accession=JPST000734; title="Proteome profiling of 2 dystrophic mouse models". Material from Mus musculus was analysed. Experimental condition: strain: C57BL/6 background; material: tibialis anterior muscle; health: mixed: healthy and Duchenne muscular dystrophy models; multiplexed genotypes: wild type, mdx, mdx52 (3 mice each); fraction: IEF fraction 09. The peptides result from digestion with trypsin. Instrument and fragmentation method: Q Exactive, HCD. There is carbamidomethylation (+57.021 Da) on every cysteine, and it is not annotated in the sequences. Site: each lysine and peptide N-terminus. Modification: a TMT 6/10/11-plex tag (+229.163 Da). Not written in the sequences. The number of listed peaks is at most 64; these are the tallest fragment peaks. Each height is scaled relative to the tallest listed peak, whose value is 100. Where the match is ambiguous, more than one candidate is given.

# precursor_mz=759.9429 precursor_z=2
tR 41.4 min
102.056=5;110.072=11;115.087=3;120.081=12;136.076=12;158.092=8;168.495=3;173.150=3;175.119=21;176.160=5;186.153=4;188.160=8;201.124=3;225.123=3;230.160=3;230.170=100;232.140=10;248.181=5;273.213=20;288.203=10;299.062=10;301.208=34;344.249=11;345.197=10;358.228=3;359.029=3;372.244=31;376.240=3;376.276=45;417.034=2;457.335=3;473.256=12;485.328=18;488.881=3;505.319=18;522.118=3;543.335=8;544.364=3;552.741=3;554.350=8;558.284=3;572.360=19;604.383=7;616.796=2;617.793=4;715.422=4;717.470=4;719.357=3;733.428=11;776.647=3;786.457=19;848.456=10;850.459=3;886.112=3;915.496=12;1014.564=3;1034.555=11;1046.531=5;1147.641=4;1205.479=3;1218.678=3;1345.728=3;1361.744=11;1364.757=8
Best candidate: AALSVDEVEK, probability 0.99
PTMs: only the fixed ones; Molecular formula: C61[13C]8H117N13[15N]2O22; Monoisotopic mass: 1517.8707 Da; Precursor mass error: +0.4 ppm; Intensity explained: 63%; Protein match: Eukaryotic translation initiation factor 4 gamma 1 (Eif4g1, Q6NZJ6); Position in protein: 1235-1244; Species: Mus musculus
Fragment annotation:
y1+ 376.276
y2+ 505.319
y3+ 604.383
y4+ 733.428
y5+ 848.456
y7+ 1034.555
y8+ 1147.641
y9+ 1218.678
b1+ 301.208
b2+ 372.244
b3+ 485.328
b4+ 572.360
b6+ 786.457
b7+ 915.496
b8+ 1014.564
y4-H2O+ 715.422
b4-H2O+ 554.350
a1+ 273.213
a2+ 344.249
a3+ 457.335
a4+ 544.364
int(LS) 201.124
immonium E 102.056
cleaved tag 230.170